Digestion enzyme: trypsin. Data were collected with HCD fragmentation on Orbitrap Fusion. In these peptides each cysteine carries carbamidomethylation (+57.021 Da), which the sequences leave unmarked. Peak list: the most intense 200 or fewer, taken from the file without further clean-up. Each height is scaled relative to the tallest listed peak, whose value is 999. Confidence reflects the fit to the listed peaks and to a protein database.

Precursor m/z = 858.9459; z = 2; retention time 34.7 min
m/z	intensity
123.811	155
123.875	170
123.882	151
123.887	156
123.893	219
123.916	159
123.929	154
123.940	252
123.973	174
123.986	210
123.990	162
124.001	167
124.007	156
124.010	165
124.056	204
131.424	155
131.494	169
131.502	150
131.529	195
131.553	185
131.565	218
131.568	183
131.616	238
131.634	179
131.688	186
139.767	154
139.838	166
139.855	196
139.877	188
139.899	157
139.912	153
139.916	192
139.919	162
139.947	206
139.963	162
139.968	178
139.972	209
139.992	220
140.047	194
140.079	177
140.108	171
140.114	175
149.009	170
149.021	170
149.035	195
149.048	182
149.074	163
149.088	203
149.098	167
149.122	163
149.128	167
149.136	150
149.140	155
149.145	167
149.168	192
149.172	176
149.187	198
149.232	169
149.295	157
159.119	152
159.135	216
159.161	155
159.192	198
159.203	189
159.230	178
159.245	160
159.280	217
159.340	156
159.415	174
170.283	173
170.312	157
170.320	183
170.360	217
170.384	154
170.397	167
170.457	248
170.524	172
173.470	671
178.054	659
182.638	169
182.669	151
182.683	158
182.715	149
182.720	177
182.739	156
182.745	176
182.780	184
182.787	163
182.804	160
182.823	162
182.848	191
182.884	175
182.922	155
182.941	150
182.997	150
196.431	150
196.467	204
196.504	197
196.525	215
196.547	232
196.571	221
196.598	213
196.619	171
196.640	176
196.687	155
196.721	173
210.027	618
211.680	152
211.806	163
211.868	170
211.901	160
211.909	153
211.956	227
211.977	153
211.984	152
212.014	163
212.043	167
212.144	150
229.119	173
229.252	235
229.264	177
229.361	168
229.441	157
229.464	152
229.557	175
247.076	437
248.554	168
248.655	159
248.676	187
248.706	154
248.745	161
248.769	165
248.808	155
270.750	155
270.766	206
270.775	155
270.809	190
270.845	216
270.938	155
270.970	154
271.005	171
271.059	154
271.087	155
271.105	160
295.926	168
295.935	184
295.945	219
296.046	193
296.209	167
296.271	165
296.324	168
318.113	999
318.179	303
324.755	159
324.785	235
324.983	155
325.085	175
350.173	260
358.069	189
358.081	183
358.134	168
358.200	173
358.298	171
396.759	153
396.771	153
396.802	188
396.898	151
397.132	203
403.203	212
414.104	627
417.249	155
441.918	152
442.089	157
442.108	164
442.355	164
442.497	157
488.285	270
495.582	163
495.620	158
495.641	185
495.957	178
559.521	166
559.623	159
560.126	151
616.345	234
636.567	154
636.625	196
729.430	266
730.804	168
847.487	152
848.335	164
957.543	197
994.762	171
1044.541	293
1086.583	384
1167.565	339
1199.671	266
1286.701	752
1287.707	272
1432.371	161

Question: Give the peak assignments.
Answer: 318.18 y3, 417.25 y4, 488.29 y5, 616.35 y6, 729.43 y7, 957.54 y9, 1086.58 y10, 1199.67 y11, 1286.70 y12, 247.08 b2, 318.11 b3, 1287.71 y12 M+1

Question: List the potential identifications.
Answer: MDAISLEEVIQAVNGK
P(correct): 0.99

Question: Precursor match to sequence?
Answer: The expected m/z is 858.9455, making the error +0.5 ppm.